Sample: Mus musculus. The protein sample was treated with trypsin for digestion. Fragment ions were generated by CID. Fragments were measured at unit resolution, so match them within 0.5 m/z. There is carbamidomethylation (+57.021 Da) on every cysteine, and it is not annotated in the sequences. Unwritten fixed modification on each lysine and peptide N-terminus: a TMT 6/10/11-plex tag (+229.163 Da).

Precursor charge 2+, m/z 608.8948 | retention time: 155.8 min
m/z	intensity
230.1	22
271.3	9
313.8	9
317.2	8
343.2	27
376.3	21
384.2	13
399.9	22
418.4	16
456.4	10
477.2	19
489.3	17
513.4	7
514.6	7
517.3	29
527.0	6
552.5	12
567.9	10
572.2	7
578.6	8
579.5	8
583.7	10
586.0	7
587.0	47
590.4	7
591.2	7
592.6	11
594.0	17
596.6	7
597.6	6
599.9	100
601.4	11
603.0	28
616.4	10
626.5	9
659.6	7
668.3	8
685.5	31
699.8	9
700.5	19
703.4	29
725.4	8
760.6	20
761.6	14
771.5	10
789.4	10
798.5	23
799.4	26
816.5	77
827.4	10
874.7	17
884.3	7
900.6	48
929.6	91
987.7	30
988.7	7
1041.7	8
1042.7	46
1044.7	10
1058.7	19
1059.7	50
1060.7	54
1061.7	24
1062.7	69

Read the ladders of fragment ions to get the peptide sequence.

Precursor m/z 608.8948, charge 2+, neutral mass 1215.775 Da.

y series | from C-terminus | start H2O + H+ (19.018):
y 601.4: +582.4 = a stretch that the mass alone does not identify
y 700.5: +99.1 = V
y 799.4: +98.9 = V
y 900.6: +101.2 = T
Between the last y ion and the whole peptide (MH+): 316.2 = S with the terminal +229.16

Take a proton (1.007) as the start and read the b series from the N-terminus:
b1 317.2: +316.2 = S with the terminal +229.16
b2 418.4: +101.2 = T
b3 517.3: +98.9 = V
b4 616.4: +99.1 = V
b5 703.4: +87.0 = S
b6 816.5: +113.1 = L/I
b7 929.6: +113.1 = L/I
b8 1042.7: +113.1 = L/I
Last b ion to whole peptide (MH+, less water): 156.1 = R

The matched sequence, STVVSLLLR, has a theoretical mass of 1215.775 Da. The mass differences alone cannot distinguish L from I.

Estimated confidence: 99%
Fragment assignments:
* 601.4 = y5
* 700.5 = y6 +V
* 799.4 = y7 +V
* 900.6 = y8 +T
* 317.2 = b1 +S
* 418.4 = b2 +T
* 517.3 = b3 +V
* 616.4 = b4 +V
* 703.4 = b5 +S
* 816.5 = b6 +L
* 929.6 = b7 +L
* 1042.7 = b8 +L
* 685.5 = b5-18
* 798.5 = b6-18
* 489.3 = a3
* 599.9 = p-18(2+)